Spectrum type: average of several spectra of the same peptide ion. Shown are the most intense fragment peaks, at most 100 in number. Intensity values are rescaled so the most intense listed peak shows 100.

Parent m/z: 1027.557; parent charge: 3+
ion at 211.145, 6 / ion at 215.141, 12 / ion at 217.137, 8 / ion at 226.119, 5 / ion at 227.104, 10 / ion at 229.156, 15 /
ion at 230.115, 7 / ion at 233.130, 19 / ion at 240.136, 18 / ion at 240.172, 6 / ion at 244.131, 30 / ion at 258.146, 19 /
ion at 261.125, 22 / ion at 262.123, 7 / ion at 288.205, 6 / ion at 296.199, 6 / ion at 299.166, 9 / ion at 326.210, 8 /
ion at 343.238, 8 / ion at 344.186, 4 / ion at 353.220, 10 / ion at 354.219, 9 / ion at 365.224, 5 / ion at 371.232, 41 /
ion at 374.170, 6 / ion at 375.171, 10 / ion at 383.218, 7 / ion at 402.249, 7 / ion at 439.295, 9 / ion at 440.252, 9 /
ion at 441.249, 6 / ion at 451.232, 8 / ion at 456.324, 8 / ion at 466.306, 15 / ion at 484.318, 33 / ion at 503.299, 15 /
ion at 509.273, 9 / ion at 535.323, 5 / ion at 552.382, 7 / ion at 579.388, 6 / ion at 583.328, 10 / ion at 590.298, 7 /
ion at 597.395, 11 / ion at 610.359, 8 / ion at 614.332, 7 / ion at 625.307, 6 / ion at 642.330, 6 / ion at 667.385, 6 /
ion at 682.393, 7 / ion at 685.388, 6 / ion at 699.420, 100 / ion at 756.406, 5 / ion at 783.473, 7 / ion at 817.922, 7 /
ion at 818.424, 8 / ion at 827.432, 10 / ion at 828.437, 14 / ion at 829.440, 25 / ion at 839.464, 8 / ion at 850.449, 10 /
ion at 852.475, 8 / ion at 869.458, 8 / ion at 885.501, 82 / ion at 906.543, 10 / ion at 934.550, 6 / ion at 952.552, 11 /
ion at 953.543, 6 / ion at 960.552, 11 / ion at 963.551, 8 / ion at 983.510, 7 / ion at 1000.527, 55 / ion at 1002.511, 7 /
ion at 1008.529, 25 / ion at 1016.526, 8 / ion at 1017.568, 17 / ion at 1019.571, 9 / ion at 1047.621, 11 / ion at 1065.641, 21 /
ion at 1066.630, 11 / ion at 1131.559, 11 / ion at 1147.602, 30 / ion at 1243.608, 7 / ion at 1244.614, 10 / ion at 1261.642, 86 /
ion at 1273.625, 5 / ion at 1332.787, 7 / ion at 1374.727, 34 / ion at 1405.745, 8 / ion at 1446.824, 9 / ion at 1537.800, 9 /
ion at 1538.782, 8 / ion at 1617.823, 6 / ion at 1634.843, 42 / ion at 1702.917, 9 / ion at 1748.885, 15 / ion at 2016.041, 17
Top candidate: GSILIISGGPGLPGINPYINFDWPVTNLR
Reliability: near certain, 99%
Modified residues: none
Elemental formula: C144H222N36O39
Theoretical neutral mass: 3079.6495 Da
Share of listed intensity explained: 66%
Cleavages seen: 18 of 28
Order not shown by the fragments: G1-I3, S7-G11, P13-I15, P24-V25, L28-R29
Annotation: 288.21 is y2; 402.25 is y3; 503.30 is y4; 699.42 is y6; 885.50 is y7; 1000.53 is y8; 1147.60 is y9; 1261.64 is y10; 1374.73 is y11; 1537.80 is y12; 1634.84 is y13; 817.92 is y13 2+; 1748.89 is y14; 2016.04 is y17; 1008.53 is y17 2+; 258.15 is b3; 371.23 is b4; 484.32 is b5; 597.40 is b6; 952.55 is b11; 1065.64 is b12; 1332.79 is b15; 682.39 is y6-NH3; 983.51 is y8-NH3; 1244.61 is y10-NH3; 1617.82 is y13-NH3; 240.14 is b3-H2O; 353.22 is b4-H2O; 466.31 is b5-H2O; 579.39 is b6-H2O; 934.55 is b11-H2O; 1047.62 is b12-H2O; 343.24 is a4; 456.32 is a5; 211.15 is int. LP; 233.13 is int. PY-CO; 261.13 is int. PY; 262.12 is int. NF; 365.22 is int. PGLP; 375.17 is int. NPY; 535.32 is int. PGLPGI; 642.33 is int. PGINPY; 818.42 is y13 2+ 13C; 953.54 is b11 13C; 1066.63 is b12 13C; 1538.78 is y12 13C

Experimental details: Source species: Escherichia coli. Fragmentation used: HCD.